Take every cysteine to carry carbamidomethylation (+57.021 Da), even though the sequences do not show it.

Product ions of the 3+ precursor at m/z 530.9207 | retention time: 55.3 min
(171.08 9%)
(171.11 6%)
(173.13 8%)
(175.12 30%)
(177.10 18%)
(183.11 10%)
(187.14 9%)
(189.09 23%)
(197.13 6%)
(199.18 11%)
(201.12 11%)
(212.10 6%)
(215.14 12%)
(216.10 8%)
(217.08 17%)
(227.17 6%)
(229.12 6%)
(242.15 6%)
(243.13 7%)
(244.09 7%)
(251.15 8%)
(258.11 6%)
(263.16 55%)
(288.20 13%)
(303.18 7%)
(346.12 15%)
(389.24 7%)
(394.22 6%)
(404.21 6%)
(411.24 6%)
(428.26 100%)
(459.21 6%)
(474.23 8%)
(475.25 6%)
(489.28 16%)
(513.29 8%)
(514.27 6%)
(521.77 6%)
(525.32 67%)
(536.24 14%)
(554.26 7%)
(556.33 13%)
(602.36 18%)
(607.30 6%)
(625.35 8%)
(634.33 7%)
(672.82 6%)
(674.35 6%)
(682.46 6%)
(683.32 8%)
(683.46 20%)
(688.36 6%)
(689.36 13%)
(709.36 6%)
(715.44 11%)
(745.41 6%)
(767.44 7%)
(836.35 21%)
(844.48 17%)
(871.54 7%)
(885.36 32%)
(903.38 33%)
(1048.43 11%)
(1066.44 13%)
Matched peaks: 175.12 [y1]; 428.26 [y4]; 525.32 [y5]; 263.16 [y5(2+)]; 229.12 [b2]; 554.26 [b5]; 903.38 [b8]; 1066.44 [b9]; 411.24 [y4-17]; 672.82 [y12-18(2+)]; 536.24 [b5-18]; 885.36 [b8-18]; 1048.43 [b9-18]; 201.12 [a2]
Best candidate: EVSHTFSDYPPGVR (prob. 90%)
Calculated monoisotopic mass: 1589.7474 Da
Precursor mass error: -4.5 ppm
Share of listed intensity explained: 45%
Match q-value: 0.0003
Residues whose order the peaks leave open: E1-V2, S3-T5, F6-D8, P11-V13

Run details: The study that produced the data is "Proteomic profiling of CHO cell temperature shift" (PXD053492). Sample from Cricetulus griseus. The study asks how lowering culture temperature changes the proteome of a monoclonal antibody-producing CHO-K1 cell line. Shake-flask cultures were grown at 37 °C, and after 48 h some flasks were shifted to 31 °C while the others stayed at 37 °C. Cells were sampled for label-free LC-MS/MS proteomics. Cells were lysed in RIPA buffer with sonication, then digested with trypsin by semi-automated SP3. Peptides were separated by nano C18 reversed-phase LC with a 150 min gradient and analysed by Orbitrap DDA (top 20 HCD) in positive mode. Sample conditions: strain: CHO-K1 (monoclonal antibody producing); material: cells; medium: SFM-II; treatment: temperature shift to 31 °C. Digest: trypsin. The spectra come from Orbitrap Eclipse, and fragmentation was by HCD.